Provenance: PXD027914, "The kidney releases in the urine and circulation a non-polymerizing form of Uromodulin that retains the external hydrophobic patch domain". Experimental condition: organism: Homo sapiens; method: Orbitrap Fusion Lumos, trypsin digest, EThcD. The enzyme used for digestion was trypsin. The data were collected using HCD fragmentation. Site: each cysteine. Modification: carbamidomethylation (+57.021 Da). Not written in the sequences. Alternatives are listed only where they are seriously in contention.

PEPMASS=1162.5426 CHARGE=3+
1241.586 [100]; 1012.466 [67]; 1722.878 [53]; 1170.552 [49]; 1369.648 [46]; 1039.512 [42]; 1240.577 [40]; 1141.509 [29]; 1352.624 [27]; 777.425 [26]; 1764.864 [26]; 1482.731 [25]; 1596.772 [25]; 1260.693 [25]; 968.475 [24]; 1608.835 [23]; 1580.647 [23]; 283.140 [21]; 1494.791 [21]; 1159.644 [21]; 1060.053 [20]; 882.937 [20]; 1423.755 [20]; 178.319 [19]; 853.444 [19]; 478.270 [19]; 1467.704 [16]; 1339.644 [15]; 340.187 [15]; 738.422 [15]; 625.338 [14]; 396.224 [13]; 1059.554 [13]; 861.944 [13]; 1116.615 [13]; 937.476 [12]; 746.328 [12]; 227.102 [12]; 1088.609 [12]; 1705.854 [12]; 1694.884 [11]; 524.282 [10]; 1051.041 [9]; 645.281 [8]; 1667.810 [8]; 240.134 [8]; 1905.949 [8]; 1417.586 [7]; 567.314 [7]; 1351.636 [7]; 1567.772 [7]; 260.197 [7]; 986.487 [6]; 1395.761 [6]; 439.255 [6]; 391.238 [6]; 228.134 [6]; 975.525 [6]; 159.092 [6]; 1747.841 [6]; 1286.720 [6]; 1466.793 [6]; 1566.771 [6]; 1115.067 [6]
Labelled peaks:
- 340.187: int(PEL)
- 439.255: int(PELV)
- 567.314: int(PELVQ)
- 645.281: b5
- 746.328: b6
- 1012.466: y9
- 1141.509: y10
- 1240.577: y11
- 1339.644: y12
- 1417.586: b12
- 1467.704: y13
- 1566.771: y14
- 1567.772: y14 iso1
- 1580.647: b13
- 1905.949: y17
Interpretation: MNHYVTPDLCDAYPELVQVVEPMFSNFGGR (confidence 90%)
Precursor mass error: +4.9 ppm; Intensity explained: 22%; Cleavages seen: 10 of 29; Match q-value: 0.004; Neutral mass: 3484.606 Da; Order taken from the database: M1-V5, P7-A12, P14-L16, P22-R30